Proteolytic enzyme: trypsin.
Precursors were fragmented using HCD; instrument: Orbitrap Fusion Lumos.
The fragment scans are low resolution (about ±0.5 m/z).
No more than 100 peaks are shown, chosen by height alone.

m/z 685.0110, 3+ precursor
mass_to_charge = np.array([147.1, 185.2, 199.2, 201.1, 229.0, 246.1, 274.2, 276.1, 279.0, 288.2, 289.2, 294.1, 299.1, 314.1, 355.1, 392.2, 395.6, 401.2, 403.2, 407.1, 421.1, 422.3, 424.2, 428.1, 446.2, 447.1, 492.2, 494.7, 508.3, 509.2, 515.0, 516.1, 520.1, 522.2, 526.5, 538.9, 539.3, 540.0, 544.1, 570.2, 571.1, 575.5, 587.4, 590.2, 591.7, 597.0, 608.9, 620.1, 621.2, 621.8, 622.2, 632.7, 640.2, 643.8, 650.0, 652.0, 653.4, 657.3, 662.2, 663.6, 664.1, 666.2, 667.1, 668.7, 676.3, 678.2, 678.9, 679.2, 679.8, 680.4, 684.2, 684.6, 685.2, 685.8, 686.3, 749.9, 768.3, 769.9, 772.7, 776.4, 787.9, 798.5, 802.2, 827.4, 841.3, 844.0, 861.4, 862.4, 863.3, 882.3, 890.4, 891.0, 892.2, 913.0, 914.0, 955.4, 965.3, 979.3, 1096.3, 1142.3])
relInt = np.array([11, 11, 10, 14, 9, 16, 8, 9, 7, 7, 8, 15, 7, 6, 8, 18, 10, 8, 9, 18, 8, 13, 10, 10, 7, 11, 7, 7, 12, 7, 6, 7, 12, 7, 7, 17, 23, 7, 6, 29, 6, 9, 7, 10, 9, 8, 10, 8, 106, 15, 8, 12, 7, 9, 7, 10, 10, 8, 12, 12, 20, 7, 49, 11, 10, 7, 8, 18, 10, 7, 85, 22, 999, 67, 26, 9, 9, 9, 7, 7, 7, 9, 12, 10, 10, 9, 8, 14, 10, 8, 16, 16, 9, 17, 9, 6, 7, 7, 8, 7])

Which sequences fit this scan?
C[Carbamidomethyl]LEIHPQQADAM[Oxidation]ELLLR
Conf.: 98%

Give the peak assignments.
539.3 b9(2+), 679.2 prec-H2O(3+), 890.4 y15(2+), 246.1 a2, 201.1 y3(2+), 632.7 b11(2+), 653.4 b5, 403.2 b3, 597.0 b10(2+), 401.2 y3, 274.2 b2, 288.2 y2

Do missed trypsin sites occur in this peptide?
There are none.

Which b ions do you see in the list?
b2, b3, b5, b9, b10 and b11.

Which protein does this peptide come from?
Ribosomal oxygenase 1 (Riox1, Q9JJF3), residues 546 to 562.

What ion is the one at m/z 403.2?
It is b3 at m/z 403.2: the first 3 residues (CLE), charge 1+.